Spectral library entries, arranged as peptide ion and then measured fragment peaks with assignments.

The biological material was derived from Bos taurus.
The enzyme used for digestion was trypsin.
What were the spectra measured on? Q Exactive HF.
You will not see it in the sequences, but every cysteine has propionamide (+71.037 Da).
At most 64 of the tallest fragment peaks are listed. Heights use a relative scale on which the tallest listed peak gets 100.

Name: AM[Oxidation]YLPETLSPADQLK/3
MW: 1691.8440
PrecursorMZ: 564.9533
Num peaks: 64
120.08 100
129.10 28 y1-H2O
130.09 12 y1-NH3
133.09 11
136.08 16 Y immonium
138.06 11
147.11 17 y1
157.13 19
169.10 6
171.11 8
171.15 13
175.12 14
185.13 17
197.13 11
200.14 7
214.15 18
219.08 7 b2
221.13 8
228.13 26
233.16 19
242.15 8
260.20 11 y2
261.16 12
267.15 33
273.12 9
288.20 26
295.14 12
303.56 9
310.14 7
336.19 15 y6++
382.14 16 b3
389.22 8
464.17 10
473.19 10
494.71 17
495.22 17 b4
503.29 8 y4
508.70 8
521.70 7
525.27 8
551.24 30
555.33 7
569.33 9
590.83 10
615.38 7
616.37 10
626.35 27
671.37 43 y6
716.44 8
728.46 11
729.47 11
733.44 12
739.43 9
758.40 17 y7
804.35 9 b7-H2O
831.46 7
835.39 40
886.50 16
905.53 18
938.42 7
943.24 7
982.48 8
1445.65 7
1470.05 9
Probability: 0.99

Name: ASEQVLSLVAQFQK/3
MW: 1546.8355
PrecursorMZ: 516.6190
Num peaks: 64
120.08 43 F immonium
121.03 6
129.07 6
129.10 19 y1-H2O
130.09 11 y1-NH3
131.08 8 a2
141.07 7 b2-H2O
142.11 7
143.12 10 internal VA-CO
147.11 22 y1
157.13 6
159.08 13 b2
169.13 7
171.11 11 internal VA
173.13 13 internal LS-CO
175.12 8
183.11 8 internal LS-H2O
185.16 13 internal VL-CO
187.07 10
187.14 34
200.10 19 internal AQ
201.12 13 internal LS
204.13 9
213.16 11 internal VL
228.14 7
240.10 9 internal EQ-H2O
255.85 6
257.16 6 y2-H2O
258.11 13 internal EQ
258.14 20 y2-NH3
275.17 18 y2
276.13 10 internal QF
303.57 13
305.14 7
309.15 7
311.17 9 y5++
339.16 6
345.14 18 internal SEQ
347.17 8 internal AQF
416.17 16 b4
422.24 38 y3
485.20 8
487.25 7
497.23 9 b5-H2O
499.27 6
507.81 6
533.27 19 y4-NH3
539.28 6
550.30 24 y4
551.86 6
580.27 7
584.26 16
598.28 7
604.32 8 y5-NH3
621.33 100 y5
628.33 7 b6
697.34 26 b7-H2O
703.37 6 y6-NH3
715.37 9 b7
720.40 54 y6
763.41 23
833.49 11 y7
920.52 23 y8
1108.30 6
Probability: 0.99